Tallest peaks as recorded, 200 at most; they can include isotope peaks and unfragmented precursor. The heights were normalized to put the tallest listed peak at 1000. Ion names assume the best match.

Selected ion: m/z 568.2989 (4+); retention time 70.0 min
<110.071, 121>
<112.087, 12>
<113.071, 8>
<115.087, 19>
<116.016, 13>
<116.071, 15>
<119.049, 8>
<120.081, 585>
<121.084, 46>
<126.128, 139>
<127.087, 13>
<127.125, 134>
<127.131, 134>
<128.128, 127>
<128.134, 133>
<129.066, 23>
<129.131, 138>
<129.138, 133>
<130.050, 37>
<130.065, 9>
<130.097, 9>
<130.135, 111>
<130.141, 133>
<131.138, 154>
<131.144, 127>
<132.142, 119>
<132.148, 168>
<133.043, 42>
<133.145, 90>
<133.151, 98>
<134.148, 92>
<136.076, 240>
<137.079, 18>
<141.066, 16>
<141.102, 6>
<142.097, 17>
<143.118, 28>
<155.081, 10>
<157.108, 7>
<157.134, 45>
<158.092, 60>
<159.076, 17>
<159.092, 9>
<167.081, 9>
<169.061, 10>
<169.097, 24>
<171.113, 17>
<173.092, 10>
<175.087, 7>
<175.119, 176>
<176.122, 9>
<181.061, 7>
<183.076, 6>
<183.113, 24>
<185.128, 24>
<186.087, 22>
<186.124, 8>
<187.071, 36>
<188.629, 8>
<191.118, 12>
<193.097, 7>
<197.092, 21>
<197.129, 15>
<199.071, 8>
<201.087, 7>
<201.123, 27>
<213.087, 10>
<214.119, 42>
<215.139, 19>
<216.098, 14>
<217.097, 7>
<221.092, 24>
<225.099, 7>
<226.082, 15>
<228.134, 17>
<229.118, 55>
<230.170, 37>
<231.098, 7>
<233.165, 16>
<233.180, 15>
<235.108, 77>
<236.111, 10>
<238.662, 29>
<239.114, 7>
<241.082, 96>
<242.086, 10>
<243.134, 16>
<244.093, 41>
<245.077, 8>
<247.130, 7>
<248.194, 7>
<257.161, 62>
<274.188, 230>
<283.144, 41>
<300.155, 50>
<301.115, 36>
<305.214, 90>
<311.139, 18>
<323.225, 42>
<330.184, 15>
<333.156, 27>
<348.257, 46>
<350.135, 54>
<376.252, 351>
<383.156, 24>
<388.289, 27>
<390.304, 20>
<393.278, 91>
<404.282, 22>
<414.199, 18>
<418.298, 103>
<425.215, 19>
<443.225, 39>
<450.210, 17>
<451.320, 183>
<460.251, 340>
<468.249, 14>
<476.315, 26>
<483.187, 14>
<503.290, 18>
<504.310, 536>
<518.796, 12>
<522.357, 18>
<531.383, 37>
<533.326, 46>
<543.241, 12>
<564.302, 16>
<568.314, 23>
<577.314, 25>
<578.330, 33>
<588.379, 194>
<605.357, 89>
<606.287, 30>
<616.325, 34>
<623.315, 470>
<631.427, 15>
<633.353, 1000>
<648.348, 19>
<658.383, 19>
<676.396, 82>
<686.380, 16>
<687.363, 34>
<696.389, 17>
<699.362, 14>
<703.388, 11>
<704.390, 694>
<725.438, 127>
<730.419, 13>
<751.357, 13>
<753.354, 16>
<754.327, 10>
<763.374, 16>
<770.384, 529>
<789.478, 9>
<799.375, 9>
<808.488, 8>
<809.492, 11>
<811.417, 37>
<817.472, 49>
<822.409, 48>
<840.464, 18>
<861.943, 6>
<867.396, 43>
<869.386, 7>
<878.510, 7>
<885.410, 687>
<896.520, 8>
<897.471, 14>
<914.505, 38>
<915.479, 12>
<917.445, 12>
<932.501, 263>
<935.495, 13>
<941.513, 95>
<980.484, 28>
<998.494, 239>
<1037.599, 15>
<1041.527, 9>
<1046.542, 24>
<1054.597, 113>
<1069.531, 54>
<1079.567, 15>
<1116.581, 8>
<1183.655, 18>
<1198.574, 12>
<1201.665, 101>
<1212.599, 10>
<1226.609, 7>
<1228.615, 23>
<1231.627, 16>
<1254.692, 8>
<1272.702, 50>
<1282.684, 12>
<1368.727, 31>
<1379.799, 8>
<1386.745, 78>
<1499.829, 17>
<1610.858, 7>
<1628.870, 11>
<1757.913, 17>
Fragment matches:
- 451.320: y1
- 588.379: y2
- 725.438: y3
- 840.464: y4
- 941.513: y5
- 1054.597: y6
- 1201.665: y7
- 1272.702: y8
- 1386.745: y9
- 1499.829: y10
- 1628.870: y11
- 1757.913: y12
- 214.119: b2
- 518.796: y6-H2O++
- 1183.655: y7-H2O
- 1254.692: y8-H2O
- 1368.727: y9-H2O
- 1610.858: y11-H2O
- 197.092: b2-NH3
- 383.156: b4-NH3
- 754.327: b7-NH3
- 1198.574: b11-H2O
- 186.124: a2
- 300.155: int(EGL)
- 301.115: int(NEG)
- 333.156: int(NAF)
- 414.199: int(NEGL)
- 110.071: imm(H)
- 120.081: imm(F)
- 305.214: cleaved tag
- 126.128: tag reporter
- 127.125: tag reporter
- 127.131: tag reporter
- 128.128: tag reporter
- 128.134: tag reporter
- 129.131: tag reporter
- 129.138: tag reporter
- 130.135: tag reporter
- 130.141: tag reporter
- 131.138: tag reporter
- 131.144: tag reporter
- 132.142: tag reporter
- 132.148: tag reporter
- 133.145: tag reporter
- 133.151: tag reporter
- 134.148: tag reporter
- 121.084: imm(F) 13C
Peptide candidates:
  VNEGLEEINAFLTDHHK[TMTpro]	99%
Modified residues: a TMTpro tag on K17; Monoisotopic mass: 2269.1664 Da; Error: +0.1 ppm; Bonds covered: 13 of 16; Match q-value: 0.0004; Protein: Phosphatidylinositol-specific phospholipase C, X domain containing 3 (Plcxd3, D4A1H2); Location: 121-137; Stretches of unproven order: V1-N2, E3-L5

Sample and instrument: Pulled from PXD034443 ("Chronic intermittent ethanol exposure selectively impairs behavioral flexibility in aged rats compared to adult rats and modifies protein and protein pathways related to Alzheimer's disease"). Derived from Rattus norvegicus. Proteins were subjected to digestion with trypsin. The peptides were measured on Q Exactive HF.